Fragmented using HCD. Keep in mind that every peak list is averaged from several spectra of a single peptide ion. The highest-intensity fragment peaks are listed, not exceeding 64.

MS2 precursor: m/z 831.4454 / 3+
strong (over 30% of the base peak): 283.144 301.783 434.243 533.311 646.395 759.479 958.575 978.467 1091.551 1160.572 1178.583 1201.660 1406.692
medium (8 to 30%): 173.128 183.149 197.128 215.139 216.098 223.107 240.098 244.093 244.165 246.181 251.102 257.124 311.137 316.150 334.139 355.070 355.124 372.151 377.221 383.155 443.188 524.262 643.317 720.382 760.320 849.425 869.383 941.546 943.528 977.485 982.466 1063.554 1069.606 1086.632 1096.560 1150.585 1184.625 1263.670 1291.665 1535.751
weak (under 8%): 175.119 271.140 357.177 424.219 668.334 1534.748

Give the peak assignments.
{"int PV": 197.128, "int DQ-CO": 216.098, "int DQ": 244.093, "y2": 246.181, "int QQ": 257.124, "a2": 283.144, "b2": 311.137, "int SLD": 316.150, "int LDQ": 357.177, "int DQQ": 372.151, "y3": 377.221, "y4": 434.243, "int DQQA": 443.188, "b4": 524.262, "y5": 533.311, "y6": 646.395, "b6": 720.382, "y7": 759.479, "b7": 849.425, "y9-NH3": 941.546, "y9": 958.575, "b8": 978.467, "a9": 1063.554, "y10-NH3": 1069.606, "y10": 1086.632, "b9": 1091.551, "a10": 1150.585, "b10-H2O": 1160.572, "b10": 1178.583, "y11-NH3": 1184.625, "y11": 1201.660, "a11": 1263.670, "b11": 1291.665, "b12": 1406.692, "b13": 1534.748, "b13 iso1": 1535.751}

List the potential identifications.
  YFGRPVEELSLDQQALLVGMVK, high, 99%